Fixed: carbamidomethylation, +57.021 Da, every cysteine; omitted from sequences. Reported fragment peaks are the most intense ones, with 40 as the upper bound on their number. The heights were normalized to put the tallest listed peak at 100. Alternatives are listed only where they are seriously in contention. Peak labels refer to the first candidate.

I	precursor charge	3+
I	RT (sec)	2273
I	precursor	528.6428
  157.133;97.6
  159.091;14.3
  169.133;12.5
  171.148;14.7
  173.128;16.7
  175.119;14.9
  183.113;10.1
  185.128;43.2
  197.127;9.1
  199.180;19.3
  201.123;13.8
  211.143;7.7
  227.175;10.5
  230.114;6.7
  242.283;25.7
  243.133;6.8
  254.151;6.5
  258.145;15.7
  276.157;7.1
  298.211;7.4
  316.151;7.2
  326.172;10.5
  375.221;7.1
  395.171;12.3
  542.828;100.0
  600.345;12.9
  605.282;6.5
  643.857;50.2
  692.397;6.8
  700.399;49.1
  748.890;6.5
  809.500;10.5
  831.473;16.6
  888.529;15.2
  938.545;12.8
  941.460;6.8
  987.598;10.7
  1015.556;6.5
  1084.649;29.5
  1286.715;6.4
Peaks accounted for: a2+ (157.133); int(PV-CO) (169.133); int(LS-CO) (173.128); int(LS-H2O) (183.113); b2+ (185.128); int(PV) (197.127); int(LL-CO) (199.180); int(LS) (201.123); int(PL) (211.143); int(LL) (227.175); y2-H2O+ (258.145); y2+ (276.157); b3+ (298.211); int(LSD) (316.151); y3+ (375.221); y9++ (542.828); y10++ (600.345); y11++ (643.857); y12++ (700.399); y7+ (888.529); y8+ (987.598); y9+ (1084.649); y11+ (1286.715)
Match: ALLSDPVFRPLVEK
ID confidence: very high, 99%
Alternatives: -
Formula: C74H122N18O20; Calculated mass: 1582.9083 Da; Precursor mass error: -1.1 ppm; Intensity explained: 75%; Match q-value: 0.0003; Neutral mass: 1582.907 Da; Order not fixed by the main ion series: A1-L2, F8-L11, E13-K14

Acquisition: The specimen is from Nicotiana benthamiana. Recorded for this sample: material: leaf; treatment: biotin labelling; time: 30 min; extract: streptavidin enrichment of biotinylated proteins. Proteolysis: trypsin. Acquired on Q Exactive with HCD.